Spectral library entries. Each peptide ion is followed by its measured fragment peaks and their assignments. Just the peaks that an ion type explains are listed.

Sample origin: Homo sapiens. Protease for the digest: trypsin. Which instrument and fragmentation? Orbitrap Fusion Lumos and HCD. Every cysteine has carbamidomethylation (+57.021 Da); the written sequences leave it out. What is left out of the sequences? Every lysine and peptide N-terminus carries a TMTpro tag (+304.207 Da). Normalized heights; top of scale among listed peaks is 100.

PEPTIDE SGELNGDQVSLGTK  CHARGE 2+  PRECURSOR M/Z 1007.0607
- 1462.7548  24 <b_12 M+1>
- 1461.7462  14 <b_12>
- 1291.6459  14 <b_10>
- 1208.6793  23 <y_9>
- 1204.6138  36 <b_9>
- 1191.6581  11 <y_9-NH3>
- 1106.5487  35 <b_8 M+1>
- 1105.5454  33 <b_8>
- 1036.6334  25 <y_7>
- 1019.6144  8 <y_7-NH3>
- 998.5557  68 <precursor-NH3++>
- 978.4895  69 <b_7 M+1>
- 977.4874  62 <b_7>
- 809.5060  91 <y_5>
- 805.4384  30 <b_5>
- 722.4736  31 <y_4>
- 691.3956  32 <b_4>
- 663.3996  11 <a_4>
- 609.3895  100 <y_3>
- 578.3112  55 <b_3>
- 552.3681  20 <y_2>
- 550.3153  9 <a_3>
- 451.3206  70 <y_1>
- 449.2682  9 <b_2>
- 392.2474  29 <b_1>
- 305.2143  29 <whole tag>
Match confidence: almost certain

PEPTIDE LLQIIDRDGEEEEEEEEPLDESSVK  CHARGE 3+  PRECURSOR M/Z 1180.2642
- 1486.7003  6 <b_23-NH3++>
- 1344.6503  34 <b_20++ M+2>
- 1344.1490  18 <b_20++ M+1>
- 1343.6512  9 <b_20++>
- 1307.7039  17 <y_9>
- 1271.7649  24 <b_8>
- 1270.0718  10 <y_19++>
- 1178.6591  89 <y_8>
- 1174.5918  6 <precursor-NH3+++>
- 1117.0476  37 <b_16++ M+1>
- 1116.5494  18 <b_16++>
- 1081.6147  5 <y_7>
- 1052.5272  35 <b_15++ M+1>
- 1052.0243  19 <b_15++>
- 1000.6362  28 <b_6>
- 987.5010  5 <b_14++>
- 968.5239  31 <y_6>
- 922.9810  6 <b_13++>
- 885.6078  12 <b_5>
- 858.4605  12 <b_12++>
- 853.4957  54 <y_5>
- 835.4801  11 <y_5-H2O>
- 772.5280  15 <b_4>
- 729.4157  7 <b_10++>
- 724.4530  35 <y_4>
- 659.4414  27 <b_3>
- 637.4214  29 <y_3>
- 636.3857  40 <b_8++>
- 589.8336  9 <y_8++>
- 550.3890  27 <y_2>
- 531.3824  21 <b_2>
- 455.2138  7 <internal-EPLD>
- 451.3200  100 <y_1>
- 418.2990  52 <b_1>
- 390.3036  12 <a_1>
- 326.1713  10 <internal-PLD>
- 305.2141  9 <whole tag>
Match confidence: almost certain